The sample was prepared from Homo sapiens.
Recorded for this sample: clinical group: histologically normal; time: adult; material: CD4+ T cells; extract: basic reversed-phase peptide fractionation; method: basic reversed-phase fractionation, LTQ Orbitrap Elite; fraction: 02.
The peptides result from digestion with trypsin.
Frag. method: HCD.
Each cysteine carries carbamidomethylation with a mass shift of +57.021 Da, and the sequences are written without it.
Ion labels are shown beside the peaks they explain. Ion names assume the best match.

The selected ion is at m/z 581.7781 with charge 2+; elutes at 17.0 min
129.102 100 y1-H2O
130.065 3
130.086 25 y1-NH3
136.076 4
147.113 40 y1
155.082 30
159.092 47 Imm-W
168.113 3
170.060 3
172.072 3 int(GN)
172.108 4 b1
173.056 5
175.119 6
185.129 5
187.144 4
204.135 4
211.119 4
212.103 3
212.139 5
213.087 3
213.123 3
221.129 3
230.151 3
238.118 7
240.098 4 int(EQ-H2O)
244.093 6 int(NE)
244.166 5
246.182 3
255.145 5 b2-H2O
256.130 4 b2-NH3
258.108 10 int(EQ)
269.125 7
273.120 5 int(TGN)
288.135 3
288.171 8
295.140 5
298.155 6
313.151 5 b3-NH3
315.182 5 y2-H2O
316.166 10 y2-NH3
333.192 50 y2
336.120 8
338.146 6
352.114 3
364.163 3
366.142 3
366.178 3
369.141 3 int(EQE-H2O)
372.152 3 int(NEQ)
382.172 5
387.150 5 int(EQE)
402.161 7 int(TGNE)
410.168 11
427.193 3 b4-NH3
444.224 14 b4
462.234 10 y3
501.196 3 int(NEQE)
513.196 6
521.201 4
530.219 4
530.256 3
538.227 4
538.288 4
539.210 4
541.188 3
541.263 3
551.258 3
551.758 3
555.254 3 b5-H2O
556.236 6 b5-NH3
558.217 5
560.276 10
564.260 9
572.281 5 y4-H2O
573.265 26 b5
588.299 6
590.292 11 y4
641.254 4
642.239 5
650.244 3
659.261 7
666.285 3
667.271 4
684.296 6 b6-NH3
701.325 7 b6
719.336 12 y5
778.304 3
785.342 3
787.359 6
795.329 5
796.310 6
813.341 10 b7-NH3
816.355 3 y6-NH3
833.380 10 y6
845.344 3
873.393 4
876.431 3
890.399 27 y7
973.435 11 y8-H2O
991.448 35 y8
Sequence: (carb)-KTGNEQEWK
Reliability: confident, 99%
Formula: C49H75N15O18
Intensity explained: 64%
Protein match: CD48 antigen (CD48, P09326)
Measured neutral mass: 1161.542 Da
Order not shown by the fragments: none